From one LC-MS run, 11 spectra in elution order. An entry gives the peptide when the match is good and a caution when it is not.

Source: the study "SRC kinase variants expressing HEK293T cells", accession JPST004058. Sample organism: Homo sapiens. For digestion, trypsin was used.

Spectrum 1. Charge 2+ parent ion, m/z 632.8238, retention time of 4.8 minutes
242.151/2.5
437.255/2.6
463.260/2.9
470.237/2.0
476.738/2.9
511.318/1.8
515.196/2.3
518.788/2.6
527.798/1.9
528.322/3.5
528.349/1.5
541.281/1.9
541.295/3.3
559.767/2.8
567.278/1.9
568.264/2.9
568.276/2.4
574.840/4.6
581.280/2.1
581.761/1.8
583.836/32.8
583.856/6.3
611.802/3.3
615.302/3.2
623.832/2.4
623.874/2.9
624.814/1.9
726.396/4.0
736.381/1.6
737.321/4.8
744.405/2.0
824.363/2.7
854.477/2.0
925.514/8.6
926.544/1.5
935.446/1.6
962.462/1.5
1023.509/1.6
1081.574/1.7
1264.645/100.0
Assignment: LQAKES[Phospho]PQRK (near certain, 99%)
Bond coverage: 5 of 9; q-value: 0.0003
Peaks accounted for: {"b_2": 242.151, "y_8-98^2+": 463.260, "y_7^2+": 476.738, "y_4": 528.322, "b_9^2+": 559.767, "y_9-18^2+": 567.278, "parent-98^2+": 583.836, "y_6-98": 726.396, "b_6": 737.321, "y_6": 824.363, "y_7-98": 854.477, "y_8-98": 925.514, "y_7-17": 935.446, "y_8": 1023.509, "parent": 1264.645}

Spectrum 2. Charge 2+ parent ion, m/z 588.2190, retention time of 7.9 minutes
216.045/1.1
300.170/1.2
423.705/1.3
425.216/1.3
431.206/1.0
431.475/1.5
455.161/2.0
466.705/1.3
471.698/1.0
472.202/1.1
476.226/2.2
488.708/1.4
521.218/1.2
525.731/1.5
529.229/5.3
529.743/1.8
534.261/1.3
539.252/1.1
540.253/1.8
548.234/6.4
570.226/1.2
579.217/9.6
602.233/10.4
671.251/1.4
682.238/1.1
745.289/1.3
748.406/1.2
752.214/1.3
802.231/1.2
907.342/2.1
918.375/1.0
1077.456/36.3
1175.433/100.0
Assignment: YSRS[Phospho]PY[Phospho]SR (toss-up, 60%); else YSRS[Phospho]PYS[Phospho]R (long shot, 10%); else YS[Phospho]RSPY[Phospho]SR (long shot, 5%); else Y[Phospho]SRSPY[Phospho]SR (long shot, 5%)
These differ only in where the modification sits.
Peaks accounted for for the first candidate: {"b_4-98": 476.226, "parent-18^2+": 579.217, "y_4": 602.233, "b_5": 671.251, "y_5-17": 752.214, "parent": 1175.433}

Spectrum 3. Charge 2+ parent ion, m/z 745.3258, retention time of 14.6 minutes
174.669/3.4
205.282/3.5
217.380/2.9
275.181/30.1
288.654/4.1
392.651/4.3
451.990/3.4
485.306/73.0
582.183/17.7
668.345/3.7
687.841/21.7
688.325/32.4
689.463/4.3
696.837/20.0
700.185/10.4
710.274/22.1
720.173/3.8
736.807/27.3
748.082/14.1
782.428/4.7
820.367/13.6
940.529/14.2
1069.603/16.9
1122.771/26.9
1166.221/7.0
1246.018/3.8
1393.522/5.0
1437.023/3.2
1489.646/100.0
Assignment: C[Carbamidomethyl]YEEKQS[Phospho]PLQK (likely, 80%); else C[Carbamidomethyl]Y[Phospho]EEKQSPLQK (long shot, 10%)
These differ only in where the modification sits.
Peaks accounted for for the first candidate: {"y_4": 485.306, "b_4": 582.183, "b_5": 710.274, "parent-17^2+": 736.807, "parent": 1489.646}

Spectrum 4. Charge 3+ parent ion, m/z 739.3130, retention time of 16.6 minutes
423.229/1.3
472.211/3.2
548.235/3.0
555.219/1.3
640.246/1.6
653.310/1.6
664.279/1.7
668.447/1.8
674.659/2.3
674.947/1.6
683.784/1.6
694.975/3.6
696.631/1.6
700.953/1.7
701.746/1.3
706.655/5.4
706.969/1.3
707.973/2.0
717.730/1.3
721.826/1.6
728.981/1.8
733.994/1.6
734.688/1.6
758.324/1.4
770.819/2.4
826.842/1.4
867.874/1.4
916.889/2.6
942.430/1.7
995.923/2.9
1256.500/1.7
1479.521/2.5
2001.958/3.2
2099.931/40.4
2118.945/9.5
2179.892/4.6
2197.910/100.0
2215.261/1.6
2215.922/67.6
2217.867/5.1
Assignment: EPSAYQSSTRS[Phospho]PSPY[Phospho]SRR (long shot, 35%); else EPSAYQSSTRS[Phospho]PS[Phospho]PYSRR (long shot, 15%); else EPSAYQSSTRS[Phospho]PSPYS[Phospho]RR (long shot, 15%); else EPSAYQSSTRSPS[Phospho]PY[Phospho]SRR (long shot, 10%)
These differ only in where the modification sits.
Peaks accounted for for the first candidate: {"b_5": 548.235, "y_8^2+": 555.219, "y_10^2+": 683.784, "parent-98^3+": 706.655, "y_12-98^2+": 721.826, "y_5": 758.324, "y_12^2+": 770.819, "y_7": 942.430, "b_11-18": 1256.500, "parent": 2215.922}

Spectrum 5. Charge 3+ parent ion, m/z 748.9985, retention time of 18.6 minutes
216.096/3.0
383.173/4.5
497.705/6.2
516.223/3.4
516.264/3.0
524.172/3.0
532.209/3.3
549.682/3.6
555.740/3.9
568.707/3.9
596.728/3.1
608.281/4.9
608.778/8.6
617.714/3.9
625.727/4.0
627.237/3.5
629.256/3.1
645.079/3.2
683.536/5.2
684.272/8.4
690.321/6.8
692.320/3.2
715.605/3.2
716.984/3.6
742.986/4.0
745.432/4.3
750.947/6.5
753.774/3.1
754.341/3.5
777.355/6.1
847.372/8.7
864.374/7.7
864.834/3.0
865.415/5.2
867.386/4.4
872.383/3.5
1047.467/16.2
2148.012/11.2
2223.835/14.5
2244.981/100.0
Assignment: T[Phospho]PADRGPSPAPAPAAS[Phospho]PQPGSR (long shot, 25%); else TPADRGPS[Phospho]PAPAPAAS[Phospho]PQPGSR (long shot, 20%); else T[Phospho]PADRGPSPAPAPAASPQPGS[Phospho]R (long shot, 5%)
These differ only in where the modification sits.
Peaks accounted for for the first candidate: {"b_11-17^2+": 555.740, "y_12^2+": 608.281, "y_14^2+": 692.320, "parent-18^3+": 742.986, "y_10": 1047.467, "parent": 2244.981}

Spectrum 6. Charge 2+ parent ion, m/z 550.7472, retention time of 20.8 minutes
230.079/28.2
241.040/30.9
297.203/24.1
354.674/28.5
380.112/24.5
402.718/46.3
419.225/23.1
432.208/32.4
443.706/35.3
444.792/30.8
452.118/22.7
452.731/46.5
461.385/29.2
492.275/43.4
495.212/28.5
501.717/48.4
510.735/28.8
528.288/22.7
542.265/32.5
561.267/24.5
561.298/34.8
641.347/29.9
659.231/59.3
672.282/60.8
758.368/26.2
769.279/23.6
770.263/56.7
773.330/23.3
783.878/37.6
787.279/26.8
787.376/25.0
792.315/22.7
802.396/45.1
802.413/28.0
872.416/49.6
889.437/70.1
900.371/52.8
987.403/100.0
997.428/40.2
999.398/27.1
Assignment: LSLQESES[Phospho]K (toss-up, 60%); else LSLQES[Phospho]ESK (long shot, 35%)
These differ only in where the modification sits.
Peaks accounted for for the first candidate: {"y_4-98": 432.208, "y_5": 659.231, "y_6-18": 769.279, "y_6-17": 770.263, "y_6": 787.279, "b_7": 787.376, "y_7-98": 802.396, "y_8-98": 889.437, "y_7": 900.371, "y_8": 987.403}

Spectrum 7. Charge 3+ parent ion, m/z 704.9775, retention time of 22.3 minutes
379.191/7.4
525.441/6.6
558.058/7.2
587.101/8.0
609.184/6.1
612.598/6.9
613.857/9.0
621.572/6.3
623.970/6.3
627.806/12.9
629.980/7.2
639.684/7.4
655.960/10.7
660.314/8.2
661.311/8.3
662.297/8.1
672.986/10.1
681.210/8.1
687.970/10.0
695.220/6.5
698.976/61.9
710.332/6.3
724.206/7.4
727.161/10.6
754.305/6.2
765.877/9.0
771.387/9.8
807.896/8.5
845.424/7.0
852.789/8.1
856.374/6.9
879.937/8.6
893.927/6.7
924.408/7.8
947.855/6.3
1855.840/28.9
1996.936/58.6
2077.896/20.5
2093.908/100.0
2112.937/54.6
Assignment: EQSGTIY[Phospho]LQHADEEREK (long shot, 20%); else EQSGT[Phospho]IYLQHADEEREK (long shot, 20%); else EQS[Phospho]GTIYLQHADEEREK (long shot, 15%)
These differ only in where the modification sits.
Peaks accounted for for the first candidate: {"y_10^2+": 627.806, "parent-18^3+": 698.976, "y_13^2+": 856.374, "y_15": 1855.840, "parent": 2112.937}

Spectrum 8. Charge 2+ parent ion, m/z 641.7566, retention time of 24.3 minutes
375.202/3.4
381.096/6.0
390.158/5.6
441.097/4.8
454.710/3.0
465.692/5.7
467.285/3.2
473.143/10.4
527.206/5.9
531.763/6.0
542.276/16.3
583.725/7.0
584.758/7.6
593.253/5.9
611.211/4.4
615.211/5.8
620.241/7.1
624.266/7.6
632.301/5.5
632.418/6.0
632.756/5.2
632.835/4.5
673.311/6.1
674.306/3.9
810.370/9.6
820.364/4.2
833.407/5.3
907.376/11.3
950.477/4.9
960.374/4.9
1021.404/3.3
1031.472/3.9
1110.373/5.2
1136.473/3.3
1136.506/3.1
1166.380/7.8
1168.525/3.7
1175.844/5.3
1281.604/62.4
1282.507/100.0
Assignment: TQY[Phospho]HMGYFR (very likely, 90%)
Bond coverage: 4 of 8
Peaks accounted for: {"b_3": 473.143, "y_7^2+": 527.206, "y_4": 542.276, "parent-18^2+": 632.756, "y_5": 673.311, "y_6": 810.370, "parent": 1282.507}

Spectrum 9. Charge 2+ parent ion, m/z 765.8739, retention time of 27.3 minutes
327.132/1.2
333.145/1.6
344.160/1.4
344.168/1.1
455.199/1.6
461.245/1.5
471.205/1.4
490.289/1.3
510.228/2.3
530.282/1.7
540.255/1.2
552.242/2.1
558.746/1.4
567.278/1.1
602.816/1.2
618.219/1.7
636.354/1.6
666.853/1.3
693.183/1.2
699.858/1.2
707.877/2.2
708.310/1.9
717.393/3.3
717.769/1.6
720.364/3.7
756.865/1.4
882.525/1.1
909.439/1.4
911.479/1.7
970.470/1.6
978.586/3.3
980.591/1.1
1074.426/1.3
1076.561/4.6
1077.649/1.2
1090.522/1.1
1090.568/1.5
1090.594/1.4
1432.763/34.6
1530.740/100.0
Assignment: [Gln->pyro-Glu]-QSQQPMKPIS[Phospho]PVK (very likely, 90%)
Bond coverage: 6 of 12; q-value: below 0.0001
Peaks accounted for: {"b_3": 327.132, "y_4": 510.228, "b_5": 552.242, "y_10^2+": 602.816, "y_11^2+": 666.853, "y_6": 720.364, "parent-18^2+": 756.865, "y_9-98": 978.586, "y_9": 1076.561, "b_10-98": 1090.522, "parent": 1530.740}

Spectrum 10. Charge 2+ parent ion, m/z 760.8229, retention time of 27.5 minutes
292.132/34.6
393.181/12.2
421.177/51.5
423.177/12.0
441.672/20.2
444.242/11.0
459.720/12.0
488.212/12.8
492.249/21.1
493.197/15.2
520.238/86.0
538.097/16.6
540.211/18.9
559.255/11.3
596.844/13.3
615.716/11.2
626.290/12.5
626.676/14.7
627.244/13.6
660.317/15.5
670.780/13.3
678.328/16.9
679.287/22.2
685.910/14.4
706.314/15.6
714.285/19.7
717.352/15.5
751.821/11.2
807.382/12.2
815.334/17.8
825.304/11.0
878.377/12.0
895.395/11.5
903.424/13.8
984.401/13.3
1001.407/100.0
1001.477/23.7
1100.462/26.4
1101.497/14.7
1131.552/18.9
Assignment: YQEVWTSSTS[Phospho]PR (likely, 75%); else YQEVWTSST[Phospho]SPR (long shot, 15%); else YQEVWTSS[Phospho]TSPR (long shot, 5%)
These differ only in where the modification sits.
Peaks accounted for for the first candidate: {"b_2": 292.132, "a_3": 393.181, "b_3": 421.177, "b_4": 520.238, "y_4": 540.211, "y_5": 627.244, "y_11-17^2+": 670.780, "y_11^2+": 679.287, "b_5": 706.314, "y_6": 714.285, "y_7-98": 717.352, "parent-18^2+": 751.821, "b_6": 807.382, "y_7": 815.334, "y_8-98": 903.424, "y_8-17": 984.401, "y_8": 1001.407, "y_9": 1100.462, "y_10-98": 1131.552}

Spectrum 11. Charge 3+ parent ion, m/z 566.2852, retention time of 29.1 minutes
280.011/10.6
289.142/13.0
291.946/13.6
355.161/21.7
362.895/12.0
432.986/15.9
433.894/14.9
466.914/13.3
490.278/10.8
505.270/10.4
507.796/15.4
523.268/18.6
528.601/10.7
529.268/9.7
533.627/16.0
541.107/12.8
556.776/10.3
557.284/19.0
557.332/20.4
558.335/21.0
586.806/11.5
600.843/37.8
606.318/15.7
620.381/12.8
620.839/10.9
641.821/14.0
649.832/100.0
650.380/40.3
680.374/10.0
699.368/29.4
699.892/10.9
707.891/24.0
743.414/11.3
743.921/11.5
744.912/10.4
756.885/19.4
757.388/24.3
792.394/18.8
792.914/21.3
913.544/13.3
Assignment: [Acetyl]-AADVSVTHRPPLS[Phospho]PK (very likely, 95%)
Bond coverage: 6 of 14
Peaks accounted for: {"y_9-98^2+": 507.796, "y_14^3+": 528.601, "parent-98^3+": 533.627, "y_9^2+": 556.776, "y_10-98^2+": 557.332, "y_11-98^2+": 600.843, "y_10^2+": 606.318, "y_6-98": 620.381, "y_11^2+": 649.832, "y_12-98^2+": 650.380, "y_12^2+": 699.368, "y_13-98^2+": 707.891, "y_14-98^2+": 743.414, "y_14-98^2+ isotope": 743.921, "y_13^2+": 756.885, "y_13^2+ isotope": 757.388, "y_14^2+": 792.394, "y_8-98": 913.544}